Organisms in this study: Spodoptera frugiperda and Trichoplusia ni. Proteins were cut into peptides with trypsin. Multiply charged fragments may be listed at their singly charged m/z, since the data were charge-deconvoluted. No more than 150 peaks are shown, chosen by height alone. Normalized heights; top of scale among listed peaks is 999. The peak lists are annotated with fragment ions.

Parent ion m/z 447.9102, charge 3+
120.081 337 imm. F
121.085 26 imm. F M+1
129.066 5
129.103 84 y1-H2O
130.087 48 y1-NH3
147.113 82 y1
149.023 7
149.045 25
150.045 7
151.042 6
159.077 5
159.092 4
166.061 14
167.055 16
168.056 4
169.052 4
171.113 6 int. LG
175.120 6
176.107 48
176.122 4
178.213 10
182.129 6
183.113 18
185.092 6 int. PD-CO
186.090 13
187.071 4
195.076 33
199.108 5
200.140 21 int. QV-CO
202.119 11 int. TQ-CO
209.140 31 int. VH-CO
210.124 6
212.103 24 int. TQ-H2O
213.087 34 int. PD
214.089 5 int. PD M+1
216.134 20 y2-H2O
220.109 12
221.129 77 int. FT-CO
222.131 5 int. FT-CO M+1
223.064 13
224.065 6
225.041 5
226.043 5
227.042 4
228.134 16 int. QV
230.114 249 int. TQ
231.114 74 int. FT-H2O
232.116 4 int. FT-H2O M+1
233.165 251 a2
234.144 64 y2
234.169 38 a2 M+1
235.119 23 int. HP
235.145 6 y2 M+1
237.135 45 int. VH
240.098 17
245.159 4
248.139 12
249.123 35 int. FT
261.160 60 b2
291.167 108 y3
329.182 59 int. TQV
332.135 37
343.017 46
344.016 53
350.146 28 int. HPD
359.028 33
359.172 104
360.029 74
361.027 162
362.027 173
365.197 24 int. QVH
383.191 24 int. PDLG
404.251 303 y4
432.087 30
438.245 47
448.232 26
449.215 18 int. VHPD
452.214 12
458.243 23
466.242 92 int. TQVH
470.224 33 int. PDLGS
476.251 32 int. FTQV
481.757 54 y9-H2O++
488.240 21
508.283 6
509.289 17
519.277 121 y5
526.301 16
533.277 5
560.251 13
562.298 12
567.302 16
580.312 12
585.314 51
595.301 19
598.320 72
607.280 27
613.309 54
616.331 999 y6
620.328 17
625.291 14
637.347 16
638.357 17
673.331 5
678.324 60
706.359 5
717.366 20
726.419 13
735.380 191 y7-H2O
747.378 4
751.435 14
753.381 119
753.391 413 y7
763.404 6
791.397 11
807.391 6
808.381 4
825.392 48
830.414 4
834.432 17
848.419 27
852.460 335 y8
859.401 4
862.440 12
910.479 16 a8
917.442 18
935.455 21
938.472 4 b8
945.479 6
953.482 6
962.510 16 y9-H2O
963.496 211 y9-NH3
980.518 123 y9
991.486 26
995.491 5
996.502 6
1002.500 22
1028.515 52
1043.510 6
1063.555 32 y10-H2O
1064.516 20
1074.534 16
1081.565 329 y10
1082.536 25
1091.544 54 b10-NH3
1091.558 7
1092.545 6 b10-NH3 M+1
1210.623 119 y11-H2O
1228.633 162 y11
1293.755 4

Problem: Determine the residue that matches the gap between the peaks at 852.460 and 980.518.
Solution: The gap equals 128.058 and corresponds to glutamine (Q), which has a residue mass of 128.059.

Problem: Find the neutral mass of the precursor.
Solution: It comes to 1340.709 Da, via (m/z − 1.00728) × 3.

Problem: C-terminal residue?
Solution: Lysine, i.e. K.

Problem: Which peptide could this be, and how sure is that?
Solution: IFTQVHPDLGSK
Estimated probability: 0.99

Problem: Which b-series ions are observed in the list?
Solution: b2 and b8.

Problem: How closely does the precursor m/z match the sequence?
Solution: The deviation from the calculated m/z of 447.9102 is -0.1 ppm.

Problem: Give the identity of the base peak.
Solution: m/z 616.331 is identified as y6, representing the last 6 residues (PDLGSK), charge 1+.

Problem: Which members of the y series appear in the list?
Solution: y1, y2, y3, y4, y5, y6, y7, y8, y9, y10 and y11.